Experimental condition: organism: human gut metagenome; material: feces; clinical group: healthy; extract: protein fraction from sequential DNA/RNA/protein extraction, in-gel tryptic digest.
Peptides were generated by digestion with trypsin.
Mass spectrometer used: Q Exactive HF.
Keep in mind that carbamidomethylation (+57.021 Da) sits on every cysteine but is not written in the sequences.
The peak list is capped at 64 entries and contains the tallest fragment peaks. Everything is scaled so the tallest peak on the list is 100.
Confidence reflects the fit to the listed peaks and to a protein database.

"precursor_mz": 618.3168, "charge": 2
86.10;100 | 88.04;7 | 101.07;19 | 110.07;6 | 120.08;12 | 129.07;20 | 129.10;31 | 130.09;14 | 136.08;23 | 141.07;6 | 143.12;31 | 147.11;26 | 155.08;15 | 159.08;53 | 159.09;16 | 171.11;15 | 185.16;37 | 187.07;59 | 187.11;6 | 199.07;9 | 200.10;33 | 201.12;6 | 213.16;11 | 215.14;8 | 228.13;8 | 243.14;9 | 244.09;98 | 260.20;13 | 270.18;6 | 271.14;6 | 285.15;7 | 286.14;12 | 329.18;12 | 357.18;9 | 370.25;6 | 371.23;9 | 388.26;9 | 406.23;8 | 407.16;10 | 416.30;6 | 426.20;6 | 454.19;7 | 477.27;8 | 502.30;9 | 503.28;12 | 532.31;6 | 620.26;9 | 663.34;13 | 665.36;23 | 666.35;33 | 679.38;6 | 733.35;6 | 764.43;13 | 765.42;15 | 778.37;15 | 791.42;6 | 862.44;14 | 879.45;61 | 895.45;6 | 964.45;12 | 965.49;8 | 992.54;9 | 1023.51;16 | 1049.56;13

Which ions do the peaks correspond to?
147.11 y1; 260.20 y2; 388.26 y3; 503.28 y4; 666.35 y5; 765.42 y6; 879.45 y7; 992.54 y8; 1049.56 y9; 187.07 b2; 244.09 b3; 357.18 b4; 733.35 b7; 129.10 y1-H2O; 130.09 y1-NH3; 370.25 y3-H2O; 371.23 y3-NH3; 862.44 y7-NH3; 454.19 b5-NH3; 88.04 a1; 159.08 a2; 329.18 a4; 129.07 int. AG; 143.12 int. GL-CO; 171.11 int. GL; 228.13 int. LN; 285.15 int. GLN; 407.16 int. YDQ; 86.10 immonium L/I; 101.07 immonium Q; 136.08 immonium Y

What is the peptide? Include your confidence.
DAGLNVYDQIK, probability 99%

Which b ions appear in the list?
b2, b3, b4 and b7.

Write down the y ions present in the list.
y1, y2, y3, y4, y5, y6, y7, y8 and y9.